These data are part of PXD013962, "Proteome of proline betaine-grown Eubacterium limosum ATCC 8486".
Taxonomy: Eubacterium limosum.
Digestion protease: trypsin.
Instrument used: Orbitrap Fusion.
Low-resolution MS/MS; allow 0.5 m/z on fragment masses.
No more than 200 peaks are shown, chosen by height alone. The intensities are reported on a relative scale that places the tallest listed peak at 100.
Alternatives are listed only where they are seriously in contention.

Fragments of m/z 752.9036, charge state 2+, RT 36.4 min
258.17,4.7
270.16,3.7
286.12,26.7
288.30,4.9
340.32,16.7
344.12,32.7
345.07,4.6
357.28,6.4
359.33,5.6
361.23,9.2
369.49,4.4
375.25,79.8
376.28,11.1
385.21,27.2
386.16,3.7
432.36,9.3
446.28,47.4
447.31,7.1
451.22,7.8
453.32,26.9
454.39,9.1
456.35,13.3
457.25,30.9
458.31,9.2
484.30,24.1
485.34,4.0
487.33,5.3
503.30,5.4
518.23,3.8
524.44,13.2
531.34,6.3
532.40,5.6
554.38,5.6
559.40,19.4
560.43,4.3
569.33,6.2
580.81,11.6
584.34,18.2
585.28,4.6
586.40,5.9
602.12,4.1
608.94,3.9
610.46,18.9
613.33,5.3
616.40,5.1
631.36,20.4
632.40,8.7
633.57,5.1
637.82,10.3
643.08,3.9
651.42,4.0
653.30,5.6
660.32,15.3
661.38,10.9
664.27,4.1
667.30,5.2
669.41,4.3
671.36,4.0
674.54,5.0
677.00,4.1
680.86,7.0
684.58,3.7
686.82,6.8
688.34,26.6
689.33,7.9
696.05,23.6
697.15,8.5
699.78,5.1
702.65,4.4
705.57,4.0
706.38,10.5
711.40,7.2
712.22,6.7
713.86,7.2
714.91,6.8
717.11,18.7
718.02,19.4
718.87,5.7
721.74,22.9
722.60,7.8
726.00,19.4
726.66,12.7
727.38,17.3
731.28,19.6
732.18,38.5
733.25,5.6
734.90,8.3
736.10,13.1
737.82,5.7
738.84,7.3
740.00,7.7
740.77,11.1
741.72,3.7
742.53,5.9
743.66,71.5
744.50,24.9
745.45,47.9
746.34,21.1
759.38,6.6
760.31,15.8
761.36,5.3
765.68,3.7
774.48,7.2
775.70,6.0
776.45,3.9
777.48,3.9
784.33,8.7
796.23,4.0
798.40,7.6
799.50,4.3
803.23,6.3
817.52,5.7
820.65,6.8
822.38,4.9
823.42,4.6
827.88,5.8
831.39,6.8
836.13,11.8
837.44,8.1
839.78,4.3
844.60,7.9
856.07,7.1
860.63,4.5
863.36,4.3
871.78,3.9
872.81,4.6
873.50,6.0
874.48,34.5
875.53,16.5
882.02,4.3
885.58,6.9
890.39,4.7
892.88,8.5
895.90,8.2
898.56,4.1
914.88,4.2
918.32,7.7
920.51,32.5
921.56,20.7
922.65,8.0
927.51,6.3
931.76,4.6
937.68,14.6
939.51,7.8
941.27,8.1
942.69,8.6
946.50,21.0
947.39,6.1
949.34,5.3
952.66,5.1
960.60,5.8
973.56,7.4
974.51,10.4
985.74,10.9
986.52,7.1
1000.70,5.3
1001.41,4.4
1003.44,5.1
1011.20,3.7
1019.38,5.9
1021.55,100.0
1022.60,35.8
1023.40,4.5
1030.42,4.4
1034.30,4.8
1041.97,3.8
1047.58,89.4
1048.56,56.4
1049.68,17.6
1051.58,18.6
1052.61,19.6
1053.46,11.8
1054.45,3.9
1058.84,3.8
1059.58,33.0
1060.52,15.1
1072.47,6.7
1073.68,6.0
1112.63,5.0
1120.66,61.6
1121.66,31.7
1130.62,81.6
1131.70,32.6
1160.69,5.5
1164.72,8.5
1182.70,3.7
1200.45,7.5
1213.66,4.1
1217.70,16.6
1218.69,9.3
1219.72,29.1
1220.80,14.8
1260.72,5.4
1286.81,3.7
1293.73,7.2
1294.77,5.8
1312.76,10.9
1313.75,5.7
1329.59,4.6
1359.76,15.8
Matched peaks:
1021.55  y9+
1130.62  b11+
375.25  y3+
743.66  parent-H2O++
1120.66  y10+
745.45  y7+
446.28  y4+
1022.60  y9+ iso1
874.48  y8+
1059.58  b10+
1131.70  b11+ iso1
1121.66  y10+ iso1
1219.72  y11+
385.21  b4+
286.12  b3+
688.34  y6+
484.30  b5+
746.34  y7+ iso1
946.50  b9+
631.36  b6+
559.40  y5+
610.46  y11++
1217.70  b12+
875.53  y8+ iso1
1060.52  b10+ iso1
1220.80  y11+ iso1
456.35  a5+
376.28  y3+ iso1
1312.76  b13-H2O+
1218.69  b12+ iso1
632.40  b6+ iso1
689.33  y6+ iso1
447.31  y4+ iso1
947.39  b9+ iso1
1313.75  b13-H2O+ iso1
817.52  b8+
613.33  b6-H2O+
1112.63  b11-H2O+
288.30  y2+
258.17  a3+
560.43  y5+ iso1
671.36  y6-NH3+
485.34  b5+ iso1
386.16  b4+ iso1
Plausible peptides:
  DGIVVFEGEIASLR - 0.99
Chemical formula: C67H109N17O22; Monoisotopic mass: 1503.7933 Da; Share of listed intensity explained: 42%; Backbone bonds with an ion: 10 of 13; From protein: Translation initiation factor IF-2 (infB, A0ABT5UM31); Order not shown by the fragments: D1-I3, L13-R14